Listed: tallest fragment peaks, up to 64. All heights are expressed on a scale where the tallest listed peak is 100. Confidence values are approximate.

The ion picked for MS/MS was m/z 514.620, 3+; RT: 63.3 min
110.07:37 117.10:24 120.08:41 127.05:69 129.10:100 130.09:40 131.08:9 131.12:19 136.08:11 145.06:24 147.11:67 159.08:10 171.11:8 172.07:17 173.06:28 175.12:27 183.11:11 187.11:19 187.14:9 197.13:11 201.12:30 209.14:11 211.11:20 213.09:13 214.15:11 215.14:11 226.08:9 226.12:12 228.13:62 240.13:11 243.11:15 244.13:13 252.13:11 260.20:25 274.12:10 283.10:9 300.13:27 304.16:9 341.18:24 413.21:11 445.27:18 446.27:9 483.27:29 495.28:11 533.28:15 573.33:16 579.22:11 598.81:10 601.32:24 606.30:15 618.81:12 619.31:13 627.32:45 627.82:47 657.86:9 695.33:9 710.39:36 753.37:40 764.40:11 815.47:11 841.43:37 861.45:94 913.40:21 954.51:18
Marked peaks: 120.08 = immonium F | 175.12 = y1 | 211.11 = b2-NH3 | 226.12 = PGA internal | 228.13 = b2 | 341.18 = PDK internal | 495.28 = y9++ | 601.32 = y11++ | 657.86 = y12++ | 764.40 = y7 | 861.45 = y8
Leading candidate: VQIPDKPGATVNFR
Assignment confidence: very likely
Not ruled out: none close
Mods: none
Molecular formula: C69H112N20O20
Theoretical neutral mass: 1540.8362 Da
Intensity explained: 22%
Backbone bonds with an ion: 6 of 13
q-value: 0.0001
Protein: Eukaryotic translation initiation factor 4 gamma 1 (EIF4G1, A0A671XZG8)
Residues: 946-959
Residues the ladder does not order: V1-Q2, P4-D5, G8-F13

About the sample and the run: The sample was obtained from Sparus aurata. Recorded for this sample: material: skin mucus; treatment: hypoxia. The proteins were cleaved with trypsin. The spectra were recorded on Q Exactive.